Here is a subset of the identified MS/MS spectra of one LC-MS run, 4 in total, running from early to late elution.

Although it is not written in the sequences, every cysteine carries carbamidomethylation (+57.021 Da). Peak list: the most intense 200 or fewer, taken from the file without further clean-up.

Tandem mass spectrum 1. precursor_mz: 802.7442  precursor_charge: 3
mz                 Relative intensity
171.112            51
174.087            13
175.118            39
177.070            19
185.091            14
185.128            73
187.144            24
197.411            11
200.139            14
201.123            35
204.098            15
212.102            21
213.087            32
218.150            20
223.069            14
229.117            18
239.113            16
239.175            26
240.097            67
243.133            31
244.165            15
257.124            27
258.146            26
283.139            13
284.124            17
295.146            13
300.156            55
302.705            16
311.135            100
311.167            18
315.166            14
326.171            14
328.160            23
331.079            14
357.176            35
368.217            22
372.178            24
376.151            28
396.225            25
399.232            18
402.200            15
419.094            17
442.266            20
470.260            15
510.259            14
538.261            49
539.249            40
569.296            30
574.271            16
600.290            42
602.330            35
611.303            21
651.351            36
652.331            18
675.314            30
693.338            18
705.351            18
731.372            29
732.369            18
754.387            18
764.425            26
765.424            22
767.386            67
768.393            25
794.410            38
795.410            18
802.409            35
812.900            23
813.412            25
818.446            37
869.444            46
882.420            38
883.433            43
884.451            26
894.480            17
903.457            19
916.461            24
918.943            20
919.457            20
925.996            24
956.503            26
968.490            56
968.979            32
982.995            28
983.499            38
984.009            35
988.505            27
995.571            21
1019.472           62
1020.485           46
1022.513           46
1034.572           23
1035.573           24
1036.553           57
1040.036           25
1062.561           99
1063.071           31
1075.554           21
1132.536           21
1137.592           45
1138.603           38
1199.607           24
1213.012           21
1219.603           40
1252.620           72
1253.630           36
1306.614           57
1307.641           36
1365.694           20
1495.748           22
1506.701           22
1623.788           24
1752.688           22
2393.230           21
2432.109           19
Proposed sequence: QQAIDIIEEIDTGGKTFEQAAK with an M+1 precursor (fairly high)
Elemental formula: C104H169N27O38
Share of listed intensity explained: 34%
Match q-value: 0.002
Protein's organism: Pseudoramibacter alactolyticus
Measured neutral mass: 2405.211 Da (M+1 peak)
Fragment matches: 218.150 is y2; 794.410 is y7; 1036.553 is y10; 1137.592 is y11; 569.296 is y11 2+; 1252.620 is y12; 1365.694 is y13; 1623.788 is y15; 982.995 is y18 2+; 257.124 is b2; 328.160 is b3; 200.139 is y2-H2O; 201.123 is y2-NH3; 510.259 is y10-NH3 2+; 239.113 is b2-H2O; 240.097 is b2-NH3; 311.135 is b3-NH3; 538.261 is b5-H2O; 539.249 is b5-NH3; 651.351 is b6-H2O; 652.331 is b6-NH3; 764.425 is b7-H2O; 1022.513 is b9-H2O; 802.409 is prec 3+; 300.156 is internal-AID; 372.178 is internal-IEE; 765.424 is b7-H2O isotope; 795.410 is y7 isotope; 983.499 is y18 2+ isotope; 984.009 is y18 2+ 2nd isotope; 1138.603 is y11 isotope; 1253.630 is y12 isotope

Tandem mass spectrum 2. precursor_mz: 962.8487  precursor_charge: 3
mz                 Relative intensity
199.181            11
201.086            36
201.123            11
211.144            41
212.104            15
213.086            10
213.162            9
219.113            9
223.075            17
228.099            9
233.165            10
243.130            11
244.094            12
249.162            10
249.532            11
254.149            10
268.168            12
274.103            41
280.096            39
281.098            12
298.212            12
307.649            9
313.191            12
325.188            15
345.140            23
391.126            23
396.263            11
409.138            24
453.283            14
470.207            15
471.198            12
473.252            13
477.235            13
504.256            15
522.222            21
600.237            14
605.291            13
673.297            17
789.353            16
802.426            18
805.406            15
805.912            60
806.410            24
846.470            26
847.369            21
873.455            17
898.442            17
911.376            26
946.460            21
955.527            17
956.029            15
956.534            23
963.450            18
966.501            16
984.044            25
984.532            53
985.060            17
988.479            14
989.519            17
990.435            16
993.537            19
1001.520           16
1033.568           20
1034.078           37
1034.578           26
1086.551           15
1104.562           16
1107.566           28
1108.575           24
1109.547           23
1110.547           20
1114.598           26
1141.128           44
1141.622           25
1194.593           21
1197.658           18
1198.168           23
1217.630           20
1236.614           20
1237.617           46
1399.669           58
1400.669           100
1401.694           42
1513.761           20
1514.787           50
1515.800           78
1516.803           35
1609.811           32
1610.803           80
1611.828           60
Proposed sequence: TGDAFLDVVGPLGKPSELVEKDLDELK with an M+2 precursor (fairly high)
Elemental formula: C129H210N30O44
Share of listed intensity explained: 20%
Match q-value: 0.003
Protein's organism: Pseudoramibacter alactolyticus
Measured neutral mass: 2885.524 Da (M+2 peak)
Fragment matches: 989.519 is y8; 1514.787 is y13; 955.527 is y17 2+; 984.044 is y18 2+; 1033.568 is y19 2+; 274.103 is b3; 345.140 is b4; 605.291 is b6; 956.029 is y17 2+ isotope; 956.534 is y17 2+ 2nd isotope; 1034.078 is y19 2+ isotope; 1034.578 is y19 2+ 2nd isotope; 1515.800 is y13 isotope; 1516.803 is y13 2nd isotope

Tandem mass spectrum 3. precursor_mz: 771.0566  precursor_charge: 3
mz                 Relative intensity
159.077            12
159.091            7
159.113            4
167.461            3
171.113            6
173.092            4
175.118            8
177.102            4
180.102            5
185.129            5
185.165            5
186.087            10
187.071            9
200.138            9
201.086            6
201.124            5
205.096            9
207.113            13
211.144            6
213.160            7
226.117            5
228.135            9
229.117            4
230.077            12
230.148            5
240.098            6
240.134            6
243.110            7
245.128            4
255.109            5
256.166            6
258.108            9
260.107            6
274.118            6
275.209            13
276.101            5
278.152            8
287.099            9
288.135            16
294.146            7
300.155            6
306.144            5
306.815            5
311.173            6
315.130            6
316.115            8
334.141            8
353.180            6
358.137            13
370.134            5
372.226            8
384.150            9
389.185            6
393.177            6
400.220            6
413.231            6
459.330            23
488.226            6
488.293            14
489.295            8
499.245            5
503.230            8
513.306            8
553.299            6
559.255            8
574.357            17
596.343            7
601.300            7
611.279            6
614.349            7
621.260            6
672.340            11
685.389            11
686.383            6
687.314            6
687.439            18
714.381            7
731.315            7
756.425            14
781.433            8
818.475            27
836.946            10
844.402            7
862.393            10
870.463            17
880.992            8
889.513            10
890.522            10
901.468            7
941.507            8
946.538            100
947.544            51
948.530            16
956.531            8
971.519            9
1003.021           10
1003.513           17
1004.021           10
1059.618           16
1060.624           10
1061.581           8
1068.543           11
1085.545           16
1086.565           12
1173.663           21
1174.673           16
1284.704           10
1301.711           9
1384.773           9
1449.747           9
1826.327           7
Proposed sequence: ASFGEEQLM(ox)QNIGAMLDALKK with an M+1 precursor (high)
Elemental formula: C99H164N26O33S2
Share of listed intensity explained: 44%
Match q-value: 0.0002
Protein's organism: Pseudoramibacter alactolyticus
Measured neutral mass: 2310.148 Da (M+1 peak)
Fragment matches: 275.209 is y2; 459.330 is y4; 574.357 is y5; 687.439 is y6; 818.475 is y7; 889.513 is y8; 946.538 is y9; 1059.618 is y10; 1173.663 is y11; 1301.711 is y12; 781.433 is y14 2+; 1003.021 is y18 2+; 159.077 is b2; 306.144 is b3; 621.260 is b6; 862.393 is b8; 1284.704 is y12-NH3; 836.946 is y15-NH3 2+; 901.468 is y16-NH3 2+; 288.135 is b3-H2O; 278.152 is a3; 260.107 is internal-GAM; 300.155 is internal-LDA; 316.115 is internal-GEE; 334.141 is internal-FGE; 389.185 is internal-QLM(ox); 503.230 is internal-LM(ox)QN; 890.522 is y8 isotope; 947.544 is y9 isotope; 1060.624 is y10 isotope; 1174.673 is y11 isotope

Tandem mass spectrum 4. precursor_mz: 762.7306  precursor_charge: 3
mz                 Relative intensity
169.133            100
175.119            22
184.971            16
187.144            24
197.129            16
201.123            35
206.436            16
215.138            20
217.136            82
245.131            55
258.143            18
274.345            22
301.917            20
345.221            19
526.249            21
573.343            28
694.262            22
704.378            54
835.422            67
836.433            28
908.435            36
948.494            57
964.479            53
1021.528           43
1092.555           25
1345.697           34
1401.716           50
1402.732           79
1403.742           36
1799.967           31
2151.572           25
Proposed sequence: LMITGVMHGPDLALMMEVLGR with an M+2 precursor (fairly high)
Elemental formula: C99H170N26O27S4
Share of listed intensity explained: 39%
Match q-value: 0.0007
Protein's organism: Pseudoramibacter alactolyticus
Measured neutral mass: 2285.170 Da (M+2 peak)
Fragment matches: 175.119 is y1; 345.221 is y3; 573.343 is y5; 704.378 is y6; 835.422 is y7; 948.494 is y8; 1401.716 is y13; 245.131 is b2; 217.136 is a2; 258.143 is internal-TGV

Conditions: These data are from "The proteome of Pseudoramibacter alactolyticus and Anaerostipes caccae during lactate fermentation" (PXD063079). Species in the dataset: Anaerostipes caccae and Pseudoramibacter alactolyticus. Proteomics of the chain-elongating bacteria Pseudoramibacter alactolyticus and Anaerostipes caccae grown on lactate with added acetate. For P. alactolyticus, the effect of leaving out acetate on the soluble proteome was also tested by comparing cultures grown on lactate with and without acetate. Experimental condition: material: cells; time: mid-exponential phase. Enzymatic digestion was performed using trypsin. The instrument in this experiment was Q Exactive; ions were fragmented by HCD.